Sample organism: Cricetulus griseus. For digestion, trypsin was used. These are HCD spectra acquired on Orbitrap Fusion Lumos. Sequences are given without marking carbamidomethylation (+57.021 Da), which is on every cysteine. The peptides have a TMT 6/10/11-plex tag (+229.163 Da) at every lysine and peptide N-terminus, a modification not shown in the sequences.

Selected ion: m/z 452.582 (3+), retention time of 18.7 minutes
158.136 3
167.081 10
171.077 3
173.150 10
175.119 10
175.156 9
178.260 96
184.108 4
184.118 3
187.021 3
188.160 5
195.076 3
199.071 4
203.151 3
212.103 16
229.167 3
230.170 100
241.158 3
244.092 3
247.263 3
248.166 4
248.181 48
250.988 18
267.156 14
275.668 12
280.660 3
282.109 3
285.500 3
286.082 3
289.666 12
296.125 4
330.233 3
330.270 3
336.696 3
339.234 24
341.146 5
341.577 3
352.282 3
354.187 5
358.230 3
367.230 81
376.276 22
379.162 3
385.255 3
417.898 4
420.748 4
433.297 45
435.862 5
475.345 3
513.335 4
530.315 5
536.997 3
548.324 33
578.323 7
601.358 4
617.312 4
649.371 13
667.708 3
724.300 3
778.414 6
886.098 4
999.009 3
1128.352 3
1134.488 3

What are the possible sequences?
1) HPNETDGK	0.99

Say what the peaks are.
184.118 → b1^2
230.170 → cleaved tag
280.660 → b3-H2O^2
289.666 → b3^2
339.234 → a1
341.146 → internal-PNE
354.187 → b4^2
367.230 → b1
376.276 → y1
433.297 → y2
530.315 → y3-H2O
548.324 → y3
578.323 → b3
649.371 → y4
778.414 → y5

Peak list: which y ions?
y1, y2, y3, y4 and y5.

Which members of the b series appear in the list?
b1, b3 and b4.

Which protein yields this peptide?
tRNA-uridine aminocarboxypropyltransferase 1 (Dtwd1, G3IAS1), residues 98 to 105 (not unique: other genes encoding it, 1).

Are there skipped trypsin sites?
None present.